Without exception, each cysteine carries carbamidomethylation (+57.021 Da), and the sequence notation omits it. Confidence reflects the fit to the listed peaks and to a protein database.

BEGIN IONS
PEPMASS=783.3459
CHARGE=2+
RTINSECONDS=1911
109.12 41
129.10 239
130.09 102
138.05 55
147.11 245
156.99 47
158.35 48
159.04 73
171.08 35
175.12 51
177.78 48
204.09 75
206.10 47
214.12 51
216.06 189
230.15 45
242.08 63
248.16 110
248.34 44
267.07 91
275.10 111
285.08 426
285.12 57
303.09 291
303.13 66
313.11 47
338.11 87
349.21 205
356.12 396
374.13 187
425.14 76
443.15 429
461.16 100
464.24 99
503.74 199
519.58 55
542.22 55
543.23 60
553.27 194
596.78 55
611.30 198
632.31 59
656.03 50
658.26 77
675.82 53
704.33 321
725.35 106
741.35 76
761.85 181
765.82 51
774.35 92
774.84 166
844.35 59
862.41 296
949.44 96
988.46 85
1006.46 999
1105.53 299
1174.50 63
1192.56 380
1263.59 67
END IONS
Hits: {"(+43.01)-DGSASVGSHNFDTTK": 0.99}
Mods: carbamylation on the N-terminus | Elemental formula: C63H96N20O27 | Error: +1.2 ppm | Backbone bonds with an ion: 14 of 14 | Protein match: Collagen alpha-1(VI) chain (COL6A1, P12109) | Protein positions: 835-849 | Species: Homo sapiens | Observed mass: 1564.677 Da | Stretches of unproven order: none
Identified fragments: y1-H2O at 129.10, y1-NH3 at 130.09, y1 at 147.11, b1 at 159.04, b2 at 216.06, y2-H2O at 230.15, y2 at 248.16, a3 at 275.10, b3-H2O at 285.08, b3 at 303.09, y3 at 349.21, b4-H2O at 356.12, b4 at 374.13, b5-H2O at 443.15, b5 at 461.16, y4 at 464.24, y9(2+) at 503.74, b6-H2O at 542.22, y10(2+) at 553.27, y11(2+) at 596.78, y5 at 611.30, y12(2+) at 632.31, y13(2+) at 675.82, y14(2+) at 704.33, y6 at 725.35, precursor-H2O(2+) at 774.35, precursor-NH3(2+) at 774.84, y7 at 862.41, y8 at 949.44, y9-H2O at 988.46, y9 at 1006.46, y10 at 1105.53, y11 at 1192.56, y12 at 1263.59

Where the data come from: Organism(s): Homo sapiens. Sample conditions: material: saphenous vein tissue; clinical group: normal saphenous vein; extract: 4 M guanidine hydrochloride extract. Fragmentation method: HCD.